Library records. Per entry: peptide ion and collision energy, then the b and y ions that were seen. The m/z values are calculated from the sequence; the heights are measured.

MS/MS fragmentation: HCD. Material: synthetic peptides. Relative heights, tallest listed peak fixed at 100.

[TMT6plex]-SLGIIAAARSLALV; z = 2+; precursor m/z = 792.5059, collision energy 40
118.086=2% = y1
231.170=19% = y2
317.202=100% = b1
430.286=36% = b2
487.308=91% = b3
541.848=25% = b9(2+)
585.364=17% = b10(2+)
600.392=86% = b4
641.906=16% = b11(2+)
658.425=6% = y6
677.424=32% = b12(2+)
713.476=62% = b5
729.462=10% = y7
733.966=20% = b13(2+)
784.513=58% = b6
800.499=14% = y8
855.550=36% = b7
871.536=34% = y9
926.587=23% = b8
984.620=41% = y10
1097.704=14% = y11
1154.726=45% = y12
1267.810=28% = y13

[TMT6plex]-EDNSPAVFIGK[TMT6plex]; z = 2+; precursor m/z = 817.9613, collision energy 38
359.213=33% = b1
376.276=36% = y1
433.297=100% = y2
474.240=91% = b2
546.381=46% = y3
588.283=47% = b3
675.315=62% = b4
693.450=75% = y4
772.367=6% = b5
792.518=22% = y5
843.405=58% = b6
863.555=8% = y6
942.473=55% = b7
960.608=53% = y7
1047.640=10% = y8
1089.541=37% = b8
1161.683=16% = y9
1202.625=17% = b9
1259.647=5% = b10
1276.710=9% = y10

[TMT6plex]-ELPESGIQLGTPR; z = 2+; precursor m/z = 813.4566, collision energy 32
175.119=6% = y1
272.172=13% = y2
359.213=100% = b1
373.219=2% = y3
430.241=6% = y4
472.297=79% = b2
543.325=5% = y5
569.350=3% = b3
577.812=3% = y11(2+)
634.354=2% = y12(2+)
671.383=6% = y6
698.392=13% = b4
784.468=2% = y7
785.424=6% = b5
841.489=6% = y8
842.446=19% = b6
928.521=20% = y9
955.530=13% = b7
1057.564=5% = y10
1083.588=12% = b8
1154.616=82% = y11
1196.672=5% = b9
1253.694=4% = b10
1267.700=23% = y12
1354.742=5% = b11
1451.794=4% = b12

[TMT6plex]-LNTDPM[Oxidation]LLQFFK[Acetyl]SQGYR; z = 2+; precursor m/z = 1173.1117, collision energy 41
175.119=27% = y1
338.182=4% = y2
343.254=51% = b1
395.204=10% = y3
457.297=41% = b2
523.262=8% = y4
558.345=14% = b3
610.294=11% = y5
673.372=100% = b4
770.425=4% = b5
780.400=7% = y6
917.460=3% = b6
927.468=6% = y7
1074.537=6% = y8
1202.595=5% = y9
1315.679=3% = y10
1428.763=3% = y11

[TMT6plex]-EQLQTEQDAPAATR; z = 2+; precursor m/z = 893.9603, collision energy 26
175.119=7% = y1
276.167=2% = y2
347.204=2% = y3
359.213=13% = b1
487.271=9% = b2
515.294=13% = y5
586.331=100% = y6
600.355=11% = b3
701.358=4% = y7
728.414=12% = b4
829.416=12% = y8
958.504=16% = b6
1059.506=10% = y10
1086.563=3% = b7
1187.565=9% = y11
1201.590=85% = b8
1272.627=18% = b9
1300.649=6% = y12
1428.708=9% = y13
1440.717=3% = b11
1511.754=2% = b12
1612.802=3% = b13

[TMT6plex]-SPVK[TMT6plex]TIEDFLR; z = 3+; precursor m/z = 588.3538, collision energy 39
175.119=47% = y1
288.203=3% = y2
317.202=29% = b1
435.271=59% = y3
435.794=13% = b4(2+)
486.318=15% = b5(2+)
513.323=3% = b3
542.860=11% = b6(2+)
550.298=9% = y4
607.381=15% = b7(2+)
625.869=4% = y8(2+)
664.895=100% = b8(2+)
675.403=1% = y9(2+)
679.341=3% = y5
723.930=32% = y10(2+)
738.429=19% = b9(2+)
792.425=2% = y6
794.971=11% = b10(2+)
893.473=4% = y7